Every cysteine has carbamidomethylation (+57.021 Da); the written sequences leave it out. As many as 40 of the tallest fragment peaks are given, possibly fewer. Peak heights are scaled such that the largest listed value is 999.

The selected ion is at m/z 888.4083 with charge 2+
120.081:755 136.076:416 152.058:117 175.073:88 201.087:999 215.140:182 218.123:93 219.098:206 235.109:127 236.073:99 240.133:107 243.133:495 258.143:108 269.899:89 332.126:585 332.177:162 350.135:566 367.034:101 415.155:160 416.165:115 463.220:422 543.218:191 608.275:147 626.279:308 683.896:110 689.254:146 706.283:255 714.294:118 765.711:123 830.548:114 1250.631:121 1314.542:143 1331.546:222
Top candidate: DSFLYYQNGQDILEA
Chance of being right: 0.90
Precursor mass error: -1.7 ppm
Matched intensity: 75%
Protein's organism: Aspergillus oryzae
Precursor neutral mass: 1774.802 Da
Residues whose order the peaks leave open: D1-F3, Y6-D11, E14-A15
Labelled peaks: 120.081: imm(F); 136.076: imm(Y); 175.073: a2; 201.087: y2-H2O; 215.140: internal-LE-CO; 219.098: y2; 235.109: internal-SF; 243.133: internal-LE; 332.126: b3-H2O; 332.177: y3; 350.135: b3; 415.155: internal-NGQD; 463.220: b4; 608.275: b5-H2O; 626.279: b5; 1314.542: b11-NH3; 1331.546: b11

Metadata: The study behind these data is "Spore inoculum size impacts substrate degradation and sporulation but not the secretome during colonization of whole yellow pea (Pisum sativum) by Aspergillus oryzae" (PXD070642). Species listed for the study: Lathyrus oleraceus and Aspergillus oryzae RIB40. The peptides result from digestion with trypsin. Which instrument? Orbitrap Exploris 480.